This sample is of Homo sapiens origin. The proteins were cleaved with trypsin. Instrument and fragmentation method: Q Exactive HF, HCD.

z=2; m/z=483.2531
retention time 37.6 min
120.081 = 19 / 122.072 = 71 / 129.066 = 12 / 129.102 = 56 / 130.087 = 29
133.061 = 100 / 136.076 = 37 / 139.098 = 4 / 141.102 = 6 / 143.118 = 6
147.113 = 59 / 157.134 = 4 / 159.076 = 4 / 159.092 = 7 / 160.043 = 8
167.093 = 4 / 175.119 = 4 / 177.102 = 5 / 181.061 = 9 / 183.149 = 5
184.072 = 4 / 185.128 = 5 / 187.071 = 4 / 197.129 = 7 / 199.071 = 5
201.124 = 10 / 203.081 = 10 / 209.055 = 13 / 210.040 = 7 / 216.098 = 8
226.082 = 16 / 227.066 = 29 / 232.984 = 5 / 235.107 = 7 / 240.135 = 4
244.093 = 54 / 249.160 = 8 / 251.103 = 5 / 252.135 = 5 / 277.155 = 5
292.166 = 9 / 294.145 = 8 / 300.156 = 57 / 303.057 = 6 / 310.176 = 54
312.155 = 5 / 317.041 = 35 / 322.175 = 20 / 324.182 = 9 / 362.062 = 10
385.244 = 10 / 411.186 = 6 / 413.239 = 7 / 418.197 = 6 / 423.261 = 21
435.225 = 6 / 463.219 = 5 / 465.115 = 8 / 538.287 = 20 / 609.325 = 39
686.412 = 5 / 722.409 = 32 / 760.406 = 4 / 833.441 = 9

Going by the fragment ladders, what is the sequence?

The precursor ion (m/z 483.2531, charge 2+) has a neutral mass of 964.492 Da.

y ladder as read from the C-terminus, with water plus a proton (19.018) as the base:
y1 147.113: +128.095 = K
y2 310.176: +163.063 = Y
y3 423.261: +113.085 = L/I
y4 538.287: +115.026 = D
y5 609.325: +71.038 = A
y6 722.409: +113.084 = L/I
Gap from the last y ion to MH+: 243.09 = a gap that fits D + Q, or E + N, or G + W (order open)

From these steps alone: [243.09 Da]LADLYK. L is written for L/I.

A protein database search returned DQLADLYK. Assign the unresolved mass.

The gap of 243.09 is DQ, calculated 243.086.
Peptide mass: 964.487 Da (calculated).

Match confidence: firm, 99%
Explained peaks: [(129.102, "y1-H2O"), (130.087, "y1-NH3"), (136.076, "immonium Y"), (147.113, "y1"), (216.098, "a2"), (226.082, "b2-H2O"), (227.066, "b2-NH3"), (244.093, "b2"), (292.166, "y2-H2O"), (300.156, "internal LAD"), (310.176, "y2"), (411.186, "b4-NH3"), (413.239, "internal LADL"), (423.261, "y3"), (463.219, "internal ADLY"), (538.287, "y4"), (609.325, "y5"), (722.409, "y6"), (833.441, "y7-NH3")]